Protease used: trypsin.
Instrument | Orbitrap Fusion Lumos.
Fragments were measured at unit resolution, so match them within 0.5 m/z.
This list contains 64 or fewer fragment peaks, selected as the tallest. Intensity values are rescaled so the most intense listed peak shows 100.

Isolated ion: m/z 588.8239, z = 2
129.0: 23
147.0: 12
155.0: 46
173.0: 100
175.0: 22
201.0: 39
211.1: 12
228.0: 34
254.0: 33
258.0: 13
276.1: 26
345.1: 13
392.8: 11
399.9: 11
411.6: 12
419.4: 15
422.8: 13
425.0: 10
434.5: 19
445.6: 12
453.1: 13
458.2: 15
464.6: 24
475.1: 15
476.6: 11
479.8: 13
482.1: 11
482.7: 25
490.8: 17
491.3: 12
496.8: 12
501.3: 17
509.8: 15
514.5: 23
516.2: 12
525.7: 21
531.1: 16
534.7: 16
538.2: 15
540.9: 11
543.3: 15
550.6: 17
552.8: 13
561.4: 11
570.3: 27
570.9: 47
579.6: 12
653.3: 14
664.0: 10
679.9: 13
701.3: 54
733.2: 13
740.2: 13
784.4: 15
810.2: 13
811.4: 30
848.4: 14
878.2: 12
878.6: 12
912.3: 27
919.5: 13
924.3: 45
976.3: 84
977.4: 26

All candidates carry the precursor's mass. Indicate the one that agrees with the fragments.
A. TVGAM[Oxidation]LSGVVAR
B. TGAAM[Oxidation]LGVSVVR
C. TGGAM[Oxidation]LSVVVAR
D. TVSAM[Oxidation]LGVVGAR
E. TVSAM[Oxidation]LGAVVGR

Selected: A, TVGAM[Oxidation]LSGVVAR. b and y ions matched: 13 for A, 4 for B, 8 for C, 6 for D and 6 for E.

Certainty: confident, 99%
Peak labels: 173.0 [a2], 976.3 [y10], 701.3 [y7], 201.0 [b2], 228.0 [y2-H2O], 977.4 [y10 M+1], 175.0 [y1], 501.3 [y5], 538.2 [y11(2+)], 848.4 [y8], 345.1 [y3], 733.2 [b8], 258.0 [b3], 919.5 [y9], 579.6 [parent-H2O(2+)]